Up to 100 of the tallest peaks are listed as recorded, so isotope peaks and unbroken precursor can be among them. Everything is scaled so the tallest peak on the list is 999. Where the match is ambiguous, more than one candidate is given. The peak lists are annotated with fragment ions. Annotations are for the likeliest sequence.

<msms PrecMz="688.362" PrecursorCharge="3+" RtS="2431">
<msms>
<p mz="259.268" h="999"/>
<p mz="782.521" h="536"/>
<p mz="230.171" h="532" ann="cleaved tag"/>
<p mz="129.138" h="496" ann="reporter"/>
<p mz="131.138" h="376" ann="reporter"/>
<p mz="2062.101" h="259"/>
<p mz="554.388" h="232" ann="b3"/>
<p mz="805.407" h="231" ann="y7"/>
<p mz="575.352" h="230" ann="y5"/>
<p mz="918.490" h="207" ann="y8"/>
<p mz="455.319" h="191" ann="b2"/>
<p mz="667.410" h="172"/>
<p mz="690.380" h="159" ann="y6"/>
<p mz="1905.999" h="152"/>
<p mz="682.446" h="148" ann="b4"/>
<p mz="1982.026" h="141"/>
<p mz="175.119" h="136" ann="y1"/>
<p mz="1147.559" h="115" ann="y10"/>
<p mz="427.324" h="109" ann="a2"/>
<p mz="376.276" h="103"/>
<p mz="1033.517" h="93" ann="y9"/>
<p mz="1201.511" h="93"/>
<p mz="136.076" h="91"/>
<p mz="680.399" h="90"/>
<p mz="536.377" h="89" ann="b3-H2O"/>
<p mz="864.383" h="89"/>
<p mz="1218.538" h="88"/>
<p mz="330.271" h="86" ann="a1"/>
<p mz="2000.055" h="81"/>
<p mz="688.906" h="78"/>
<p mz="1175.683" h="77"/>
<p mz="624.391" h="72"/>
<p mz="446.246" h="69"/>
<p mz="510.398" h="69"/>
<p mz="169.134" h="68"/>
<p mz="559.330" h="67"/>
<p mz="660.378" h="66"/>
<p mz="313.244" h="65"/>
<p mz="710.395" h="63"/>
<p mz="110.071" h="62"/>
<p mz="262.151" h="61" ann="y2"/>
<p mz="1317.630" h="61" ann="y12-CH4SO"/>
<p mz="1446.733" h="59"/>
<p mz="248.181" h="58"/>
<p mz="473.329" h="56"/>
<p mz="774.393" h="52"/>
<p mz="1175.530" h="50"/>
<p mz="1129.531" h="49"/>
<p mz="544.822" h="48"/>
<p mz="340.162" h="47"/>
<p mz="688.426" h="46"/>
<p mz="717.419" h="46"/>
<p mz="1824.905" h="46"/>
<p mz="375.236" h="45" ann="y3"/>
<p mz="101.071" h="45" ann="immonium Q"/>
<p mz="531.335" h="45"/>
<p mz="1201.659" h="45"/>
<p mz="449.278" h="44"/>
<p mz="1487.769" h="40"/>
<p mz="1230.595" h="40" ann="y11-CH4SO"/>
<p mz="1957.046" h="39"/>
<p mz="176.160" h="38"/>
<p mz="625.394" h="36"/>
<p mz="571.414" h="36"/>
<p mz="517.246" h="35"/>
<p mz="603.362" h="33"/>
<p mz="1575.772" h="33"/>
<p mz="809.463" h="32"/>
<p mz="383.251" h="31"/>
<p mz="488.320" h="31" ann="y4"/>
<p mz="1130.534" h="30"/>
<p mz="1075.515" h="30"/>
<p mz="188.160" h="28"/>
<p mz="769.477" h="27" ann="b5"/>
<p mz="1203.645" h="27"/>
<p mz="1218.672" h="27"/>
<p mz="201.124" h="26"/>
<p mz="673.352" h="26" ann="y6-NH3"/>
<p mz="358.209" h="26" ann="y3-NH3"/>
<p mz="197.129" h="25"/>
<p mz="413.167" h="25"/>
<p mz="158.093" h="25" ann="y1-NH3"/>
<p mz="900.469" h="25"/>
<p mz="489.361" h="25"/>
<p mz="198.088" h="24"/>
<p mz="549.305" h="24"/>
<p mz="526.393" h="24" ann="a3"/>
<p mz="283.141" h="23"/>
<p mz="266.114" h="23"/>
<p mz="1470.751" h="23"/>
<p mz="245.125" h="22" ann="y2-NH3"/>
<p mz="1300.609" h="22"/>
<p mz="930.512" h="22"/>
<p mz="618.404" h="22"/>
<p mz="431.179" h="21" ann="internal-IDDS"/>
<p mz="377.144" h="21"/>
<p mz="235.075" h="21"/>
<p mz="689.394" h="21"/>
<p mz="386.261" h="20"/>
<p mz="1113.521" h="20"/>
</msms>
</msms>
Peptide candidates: {"K[TMT6plex]PVQSM[Oxidation]NDIDDSIISR": 0.98}
Modified residues: a TMT 6/10/11-plex tag on K1 and oxidation on M6
Molecular formula: C83[13C]4H148N23[15N]O31S
Explained intensity: 43%
Backbone bonds with an ion: 14 of 15
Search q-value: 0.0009
Taxon: Bacillus subtilis
Neutral mass: 2062.064 Da
Stretches of unproven order: K1-P2

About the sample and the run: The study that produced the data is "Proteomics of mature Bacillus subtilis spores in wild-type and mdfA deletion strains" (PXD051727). The origin of the sample is Bacillus subtilis PY79. Conditions of this sample: strain: PY79; material: mature spores; extract: high pH reversed-phase peptide fraction; fraction: 2. Digestion: trypsin. Source instrument: Orbitrap Fusion.